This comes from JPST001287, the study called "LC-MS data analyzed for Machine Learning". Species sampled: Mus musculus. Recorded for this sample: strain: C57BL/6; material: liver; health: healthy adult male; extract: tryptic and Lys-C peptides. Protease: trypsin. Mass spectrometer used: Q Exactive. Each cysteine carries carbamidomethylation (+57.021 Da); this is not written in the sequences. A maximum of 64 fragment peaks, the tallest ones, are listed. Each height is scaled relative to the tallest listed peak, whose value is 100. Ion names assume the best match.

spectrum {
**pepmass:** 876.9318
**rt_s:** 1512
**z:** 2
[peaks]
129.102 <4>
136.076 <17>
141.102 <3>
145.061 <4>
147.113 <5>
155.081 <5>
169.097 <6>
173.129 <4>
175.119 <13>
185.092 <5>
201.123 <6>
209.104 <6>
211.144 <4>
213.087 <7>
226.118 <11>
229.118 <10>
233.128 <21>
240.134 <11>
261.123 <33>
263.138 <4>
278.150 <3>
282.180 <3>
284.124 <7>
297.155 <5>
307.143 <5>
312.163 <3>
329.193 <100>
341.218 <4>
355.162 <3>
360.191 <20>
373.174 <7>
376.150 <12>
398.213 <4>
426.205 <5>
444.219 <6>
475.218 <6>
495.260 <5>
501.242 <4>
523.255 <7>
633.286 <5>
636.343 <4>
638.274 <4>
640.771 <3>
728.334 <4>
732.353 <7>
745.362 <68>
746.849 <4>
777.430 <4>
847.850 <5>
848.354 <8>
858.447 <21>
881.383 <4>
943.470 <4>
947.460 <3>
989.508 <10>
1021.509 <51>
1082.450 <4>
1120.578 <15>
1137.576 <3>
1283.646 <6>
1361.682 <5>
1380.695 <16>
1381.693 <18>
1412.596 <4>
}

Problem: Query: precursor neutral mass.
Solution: 1751.849 Da, obtained as 2 × (m/z − 1.00728).

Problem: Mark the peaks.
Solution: 329.193 [y3], 745.362 [y7], 1021.509 [y9], 261.123 [internal PY], 233.128 [internal PY-CO], 858.447 [y8], 360.191 [internal PYV], 1381.693 [y12 isotope], 136.076 [immonium Y], 1380.695 [y12], 1120.578 [y10], 175.119 [y1], 376.150 [internal DPY], 240.134 [b3-H2O], 229.118 [internal ID], 732.353 [b7], 523.255 [internal PYVY], 373.174 [b4], 213.087 [internal DP], 1283.646 [y11], 475.218 [internal DPYV], 201.123 [internal SI], 444.219 [y4], 185.092 [internal DP-CO], 426.205 [internal YVY], 155.081 [internal GP], 633.286 [b6], 501.242 [y5], 636.343 [internal PYVYL], 145.061 [b2], 728.334 [y7-NH3], 173.129 [internal SI-CO], 211.144 [internal LP], 263.138 [internal YV], 355.162 [b4-H2O], 312.163 [y3-NH3]

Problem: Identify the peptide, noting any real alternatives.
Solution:
1) GSIDPYVYLPFGN[+0.9840]GPR: very strong, 99%

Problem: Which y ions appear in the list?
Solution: y1, y3, y4, y5, y7, y8, y9, y10, y11 and y12.

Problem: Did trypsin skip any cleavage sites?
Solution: None present.

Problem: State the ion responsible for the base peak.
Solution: m/z 329.193 corresponds to y3, i.e. the last 3 residues (GPR), charge 1+.